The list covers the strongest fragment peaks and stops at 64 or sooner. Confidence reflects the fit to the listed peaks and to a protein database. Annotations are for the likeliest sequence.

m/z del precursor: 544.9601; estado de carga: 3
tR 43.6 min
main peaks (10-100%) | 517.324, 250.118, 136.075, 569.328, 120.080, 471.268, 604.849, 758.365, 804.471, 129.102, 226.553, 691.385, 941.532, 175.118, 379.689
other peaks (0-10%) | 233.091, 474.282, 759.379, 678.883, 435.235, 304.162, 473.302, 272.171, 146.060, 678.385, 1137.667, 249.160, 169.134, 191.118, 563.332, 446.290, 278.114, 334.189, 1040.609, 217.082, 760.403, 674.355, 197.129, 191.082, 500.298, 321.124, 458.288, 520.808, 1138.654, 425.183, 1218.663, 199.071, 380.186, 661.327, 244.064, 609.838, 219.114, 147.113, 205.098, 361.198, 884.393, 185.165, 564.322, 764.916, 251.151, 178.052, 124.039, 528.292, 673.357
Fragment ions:
- 175.118: y(1) +R
- 435.235: y(3) +PY
- 563.332: y(4) +K
- 691.385: y(5) +Q
- 804.471: y(6) +L
- 941.532: y(7) +H
- 471.268: y(7)^2
- 1040.609: y(8) +V
- 520.808: y(8)^2
- 1137.667: y(9) +P
- 569.328: y(9)^2
- 604.849: y(10)^2 +A
- 678.385: y(11)^2 +F
- 278.114: b(2) +NY
- 425.183: b(3) +F
- 674.355: y(5)-17
- 250.118: a(2)
- 169.134: internal PV-28
- 191.118: internal FA-28
- 197.129: internal PV
- 219.114: internal FA
- 251.151: internal HL
- 334.189: internal PVH
- 120.080: immonium F
- 136.075: immonium Y
- 678.883: y(11)^2 13C
Top hit: NYFAPVHLQKPYR - very strong, 99%
Formula: C78H113N21O18; Share of listed intensity explained: 51%; Bonds covered: 10 of 12; Species: Fervidobacterium pennivorans; Observed mass: 1631.858 Da

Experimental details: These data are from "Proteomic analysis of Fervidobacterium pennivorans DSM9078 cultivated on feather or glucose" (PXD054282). Taxonomy: Fervidobacterium pennivorans DSM 9078. The sample: strain: DSM 9078; genome: CP003260. Digestion protease: trypsin. Tandem mass spectra were obtained on Orbitrap Exploris 480.